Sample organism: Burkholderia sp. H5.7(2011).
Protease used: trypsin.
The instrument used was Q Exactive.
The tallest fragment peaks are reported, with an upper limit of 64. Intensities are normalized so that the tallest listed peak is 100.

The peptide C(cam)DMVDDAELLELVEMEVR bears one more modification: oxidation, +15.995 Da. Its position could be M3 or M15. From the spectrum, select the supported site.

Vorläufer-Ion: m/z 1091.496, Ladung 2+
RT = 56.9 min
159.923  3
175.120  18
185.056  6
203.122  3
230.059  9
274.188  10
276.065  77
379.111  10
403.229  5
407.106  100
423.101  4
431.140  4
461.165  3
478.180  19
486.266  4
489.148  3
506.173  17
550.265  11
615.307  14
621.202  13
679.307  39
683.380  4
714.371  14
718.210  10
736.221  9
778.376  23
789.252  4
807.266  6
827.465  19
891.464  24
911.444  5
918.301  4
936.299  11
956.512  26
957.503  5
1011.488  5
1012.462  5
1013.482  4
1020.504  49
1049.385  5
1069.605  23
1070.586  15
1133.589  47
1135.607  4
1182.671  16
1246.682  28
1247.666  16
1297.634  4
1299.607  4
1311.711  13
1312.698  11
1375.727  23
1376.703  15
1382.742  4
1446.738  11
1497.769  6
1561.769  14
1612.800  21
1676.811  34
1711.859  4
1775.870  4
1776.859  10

Ion(s) b3 at 407.106, y8 at 1020.504 and y9 at 1133.589: match for M15, no match for M3. The peptide is C(cam)DMVDDAELLELVEM(ox)EVR, with the modification on M15.

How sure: 0.99
Marked peaks: b3 = 407.106, b2 = 276.065, y8 = 1020.504, y9 = 1133.589, y5 = 679.307, y14 = 1676.811, y10 = 1246.682, y8-CH4SO = 956.512, y7 = 891.464, y11 = 1375.727, y6 = 778.376, y14-CH4SO = 1612.800, y7-CH4SO = 827.465, a4 = 478.180, y1 = 175.120, b4 = 506.173, y10-CH4SO = 1182.671, y5-CH4SO = 615.307, y13 = 1561.769, y11-CH4SO = 1311.711, b5 = 621.202, y12 = 1446.738, y4 = 550.265, b8 = 936.299, b6-H2O = 718.210, y2 = 274.188, a3 = 379.111, b6 = 736.221, b7 = 807.266, y17++ = 1011.488, b9 = 1049.385, y3 = 403.229, y15 = 1775.870, b7-H2O = 789.252, y4-CH4SO = 486.266, DDAE internal = 431.140, b8-H2O = 918.301